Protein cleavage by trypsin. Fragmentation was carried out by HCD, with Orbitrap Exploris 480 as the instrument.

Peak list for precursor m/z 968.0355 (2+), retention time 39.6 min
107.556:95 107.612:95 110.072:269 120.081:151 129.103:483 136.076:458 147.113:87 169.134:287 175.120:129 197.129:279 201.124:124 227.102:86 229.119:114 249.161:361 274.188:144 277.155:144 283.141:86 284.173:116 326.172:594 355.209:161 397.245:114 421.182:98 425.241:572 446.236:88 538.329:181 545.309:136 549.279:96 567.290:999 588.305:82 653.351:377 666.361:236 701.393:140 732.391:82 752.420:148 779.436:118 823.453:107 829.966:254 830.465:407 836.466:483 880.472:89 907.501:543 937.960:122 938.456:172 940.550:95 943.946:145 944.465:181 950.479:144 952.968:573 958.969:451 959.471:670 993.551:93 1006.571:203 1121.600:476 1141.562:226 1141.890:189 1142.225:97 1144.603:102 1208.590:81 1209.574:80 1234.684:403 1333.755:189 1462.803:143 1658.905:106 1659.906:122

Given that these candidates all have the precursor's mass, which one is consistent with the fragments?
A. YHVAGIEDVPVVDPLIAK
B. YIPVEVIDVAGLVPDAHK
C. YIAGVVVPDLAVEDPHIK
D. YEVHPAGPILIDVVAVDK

It's B: YIPVEVIDVAGLVPDAHK.

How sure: 0.99
Peak annotations:
y1	147.113
y2	284.173
y3	355.209
y5	567.290
y6	666.361
y7	779.436
y8	836.466
y9	907.501
y10	1006.571
y11	1121.600
y12	1234.684
y13	1333.755
y14	1462.803
y16	1658.905
y16(2+)	829.966
b2	277.155
b6	701.393
y1-H2O	129.103
y5-H2O	549.279
a2	249.161
PV-CO internal	169.134
PV internal	197.129
VE-CO internal	201.124
VE internal	229.119
PVE internal	326.172
PDAH internal	421.182
PVEV internal	425.241
PVEVI internal	538.329
PVEVID internal	653.351
immonium H	110.072
immonium Y	136.076
y16(2+) 13C	830.465
y16 13C	1659.906